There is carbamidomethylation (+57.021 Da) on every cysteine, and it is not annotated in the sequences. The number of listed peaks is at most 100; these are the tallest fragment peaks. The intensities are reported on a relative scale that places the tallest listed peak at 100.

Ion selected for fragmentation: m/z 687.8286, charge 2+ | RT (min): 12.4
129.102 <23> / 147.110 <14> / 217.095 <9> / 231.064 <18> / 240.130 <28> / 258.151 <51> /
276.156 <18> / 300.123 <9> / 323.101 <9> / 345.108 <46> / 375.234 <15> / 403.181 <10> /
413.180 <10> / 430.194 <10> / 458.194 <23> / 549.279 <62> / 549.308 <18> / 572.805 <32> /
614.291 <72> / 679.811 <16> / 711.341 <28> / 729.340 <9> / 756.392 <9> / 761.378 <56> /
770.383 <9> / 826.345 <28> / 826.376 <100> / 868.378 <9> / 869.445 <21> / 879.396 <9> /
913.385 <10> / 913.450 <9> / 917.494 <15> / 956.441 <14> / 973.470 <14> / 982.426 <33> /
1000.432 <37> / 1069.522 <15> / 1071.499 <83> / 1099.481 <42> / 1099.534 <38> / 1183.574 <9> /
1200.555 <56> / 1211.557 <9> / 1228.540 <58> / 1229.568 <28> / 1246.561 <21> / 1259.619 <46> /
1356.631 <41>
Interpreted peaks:
y1 +K	147.11
y2 +E	276.16
y3 +V	375.23
y5 +SS	549.28
y7 +PN(deam)	761.38
y8 +R	917.49
y10^2+ +NL	572.81
y11 +D	1259.62
b2 +DD	231.06
b3 +N	345.11
b4 +L	458.19
b5 +R	614.29
b6 +P	711.34
b7 +N(deam)	826.38
b8 +S	913.39
b9 +S	1000.43
b10 +V	1099.48
b11 +E	1228.54
y1-H2O	129.10
y2-H2O	258.15
b9-H2O	982.43
b11-NH3	1211.56
a4	430.19
a10	1071.50
a11	1200.56
internal PN(deam)S	300.12
internal SSVE	403.18
Rank 1: DDNLRPN(deam)SSVEK
Chance of being right: 99%
Modified residues: deamidation on N7 | Monoisotopic mass: 1373.6423 Da | Mass error: +0.3 ppm | Intensity explained: 72% | Cleavages seen: 11 of 11 | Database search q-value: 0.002 | Precursor neutral mass: 1373.643 Da | Order not fixed by the main ion series: none

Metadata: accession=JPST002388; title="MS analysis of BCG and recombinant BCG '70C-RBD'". Sample conditions: organism: Mycobacterium bovis BCG; medium: Sauton medium; extract: SDS-PAGE gel band, in-gel trypsin digest. Digested with trypsin. Source instrument: TripleTOF 5600.